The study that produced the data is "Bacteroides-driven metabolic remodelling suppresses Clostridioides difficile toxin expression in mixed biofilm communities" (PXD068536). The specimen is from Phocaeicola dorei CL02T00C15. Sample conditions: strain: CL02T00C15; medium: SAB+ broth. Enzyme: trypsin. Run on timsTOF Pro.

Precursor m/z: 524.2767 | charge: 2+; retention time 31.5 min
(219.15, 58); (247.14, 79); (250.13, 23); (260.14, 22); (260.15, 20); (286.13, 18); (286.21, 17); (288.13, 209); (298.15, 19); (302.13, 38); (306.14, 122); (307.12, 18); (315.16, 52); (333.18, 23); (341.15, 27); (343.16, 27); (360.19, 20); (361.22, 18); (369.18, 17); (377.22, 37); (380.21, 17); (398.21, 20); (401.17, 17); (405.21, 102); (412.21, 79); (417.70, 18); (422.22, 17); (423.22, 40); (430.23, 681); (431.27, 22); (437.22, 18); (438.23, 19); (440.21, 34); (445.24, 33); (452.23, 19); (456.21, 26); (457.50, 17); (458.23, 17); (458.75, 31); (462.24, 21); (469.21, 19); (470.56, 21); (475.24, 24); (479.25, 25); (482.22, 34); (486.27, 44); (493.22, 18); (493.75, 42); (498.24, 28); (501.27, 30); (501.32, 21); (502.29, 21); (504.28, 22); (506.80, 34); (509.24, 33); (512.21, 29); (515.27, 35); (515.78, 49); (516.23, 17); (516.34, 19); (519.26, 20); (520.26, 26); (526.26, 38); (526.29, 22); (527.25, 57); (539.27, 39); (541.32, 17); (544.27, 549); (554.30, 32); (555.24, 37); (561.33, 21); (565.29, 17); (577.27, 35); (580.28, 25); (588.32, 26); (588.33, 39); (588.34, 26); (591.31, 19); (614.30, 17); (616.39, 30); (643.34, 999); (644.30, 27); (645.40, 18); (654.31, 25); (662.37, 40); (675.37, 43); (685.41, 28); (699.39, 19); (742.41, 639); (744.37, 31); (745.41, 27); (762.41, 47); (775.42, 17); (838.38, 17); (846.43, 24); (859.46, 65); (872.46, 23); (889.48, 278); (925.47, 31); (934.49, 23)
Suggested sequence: GTFVVNPEGK
Certainty: 99%
Modified residues: none; Monoisotopic mass: 1046.5397 Da; Precursor mass error: -0.8 ppm; Explained intensity: 68%; Bonds covered: 6 of 9; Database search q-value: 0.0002; From protein: Alkyl hydroperoxide reductase C (ahpC, A0A5C6KXB7); Taxon: Phocaeicola dorei; Measured neutral mass: 1046.539 Da; Residues whose order the peaks leave open: G1-T2, E8-K10
Peak identities: 219.15 int. FV-CO | 247.14 int. FV | 288.13 b3-H2O | 306.14 b3 | 315.16 y3-H2O | 333.18 y3 | 341.15 int. NPE | 377.22 a4 | 405.21 b4 | 412.21 y4-H2O | 430.23 y4 | 440.21 int. VNPE | 445.24 y8++ | 486.27 b5-H2O | 504.28 b5 | 515.27 precursor-H2O++ | 526.26 y5-H2O | 527.25 y5-NH3 | 544.27 y5 | 643.34 y6 | 742.41 y7 | 872.46 y8-NH3 | 889.48 y8
Likely also present: GMPSSSVLGGR, 2+, precursor 524.27. Ions: 588.34 y6 | 675.37 y7 | 762.41 y8 | 859.46 y9